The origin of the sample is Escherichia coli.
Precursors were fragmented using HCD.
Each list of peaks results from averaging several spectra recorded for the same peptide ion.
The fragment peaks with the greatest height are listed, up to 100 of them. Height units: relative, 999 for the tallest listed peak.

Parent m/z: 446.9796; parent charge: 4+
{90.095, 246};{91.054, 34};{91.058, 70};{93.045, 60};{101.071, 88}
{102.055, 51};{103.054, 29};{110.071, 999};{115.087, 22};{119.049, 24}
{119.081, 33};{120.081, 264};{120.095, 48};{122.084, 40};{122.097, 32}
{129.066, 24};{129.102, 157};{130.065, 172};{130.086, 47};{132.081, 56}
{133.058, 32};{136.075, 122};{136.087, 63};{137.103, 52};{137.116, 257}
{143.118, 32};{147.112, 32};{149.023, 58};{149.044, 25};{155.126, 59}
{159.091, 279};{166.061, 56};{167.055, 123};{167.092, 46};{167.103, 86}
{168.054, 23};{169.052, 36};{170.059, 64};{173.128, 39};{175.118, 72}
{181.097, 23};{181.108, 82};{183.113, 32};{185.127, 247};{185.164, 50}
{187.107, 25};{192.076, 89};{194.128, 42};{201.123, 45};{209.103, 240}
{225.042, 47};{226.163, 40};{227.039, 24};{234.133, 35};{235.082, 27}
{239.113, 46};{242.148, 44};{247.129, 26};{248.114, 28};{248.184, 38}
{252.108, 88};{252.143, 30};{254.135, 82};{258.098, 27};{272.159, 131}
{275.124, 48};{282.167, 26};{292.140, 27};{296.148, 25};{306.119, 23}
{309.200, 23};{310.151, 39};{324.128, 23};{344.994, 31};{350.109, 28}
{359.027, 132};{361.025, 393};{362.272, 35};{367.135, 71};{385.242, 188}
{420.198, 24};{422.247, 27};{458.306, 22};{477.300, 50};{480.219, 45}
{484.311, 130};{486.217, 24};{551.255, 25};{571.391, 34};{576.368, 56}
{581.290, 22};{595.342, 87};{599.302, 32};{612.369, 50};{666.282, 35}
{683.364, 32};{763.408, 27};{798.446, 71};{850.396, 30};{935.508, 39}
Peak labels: immonium H = 110.071, immonium W = 159.091, immonium F = 120.081, y1 = 185.127, b2 = 209.103, y3 = 385.242, y2 = 272.159, y4 = 484.311, immonium Q = 101.071, y5-NH3 = 595.342, a2 = 181.108, y6 = 798.446, y5 = 612.369, b5-NH3++ = 275.124, b3 = 310.151, y7 = 935.508, b7 = 850.396, b3-H2O = 292.140, b4-H2O = 420.198
Sequence: AHTQQFHHWQVLSR(+10) (0.99)
Mods: a heavy SILAC label on R14
Chemical formula: C74[13C]6H115N23[15N]4O20
Matched intensity: 40%
Bonds covered: 9 of 13
Protein match: Ribosomal RNA small subunit methyltransferase C (rsmC, P39406)
Species: Escherichia coli
Stretches of unproven order: A1-H2, Q4-H7